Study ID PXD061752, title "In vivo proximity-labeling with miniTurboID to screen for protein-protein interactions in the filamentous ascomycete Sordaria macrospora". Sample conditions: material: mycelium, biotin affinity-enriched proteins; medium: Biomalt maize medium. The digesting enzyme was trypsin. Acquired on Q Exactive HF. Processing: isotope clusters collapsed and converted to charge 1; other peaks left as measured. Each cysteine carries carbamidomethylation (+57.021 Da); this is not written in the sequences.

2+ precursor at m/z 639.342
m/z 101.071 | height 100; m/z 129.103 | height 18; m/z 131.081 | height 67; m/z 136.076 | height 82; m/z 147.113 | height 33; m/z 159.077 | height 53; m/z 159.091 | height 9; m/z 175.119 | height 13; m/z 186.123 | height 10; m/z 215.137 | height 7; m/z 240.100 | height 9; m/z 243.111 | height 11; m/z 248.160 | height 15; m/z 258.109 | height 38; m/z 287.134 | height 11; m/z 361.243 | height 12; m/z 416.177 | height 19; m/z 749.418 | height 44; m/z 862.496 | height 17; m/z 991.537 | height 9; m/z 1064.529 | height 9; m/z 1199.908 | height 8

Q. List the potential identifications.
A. SAQEISAMVLTK
Probability: 99%
Close rivals: nothing close

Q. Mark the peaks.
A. 147.11 [y1]; 248.16 [y2]; 361.24 [y3]; 749.42 [y7]; 862.50 [y8]; 991.54 [y9]; 159.08 [b2]; 287.13 [b3]; 416.18 [b4]; 129.10 [y1-H2O]; 131.08 [a2]; 215.14 [int LT]; 258.11 [int QE]; 101.07 [Imm-Q]

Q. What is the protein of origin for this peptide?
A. non-chaperonin molecular chaperone ATPase (SMACR_04972, A0A8S8ZGD3), residues 186 to 197.

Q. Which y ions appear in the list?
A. y1, y2, y3, y7, y8 and y9.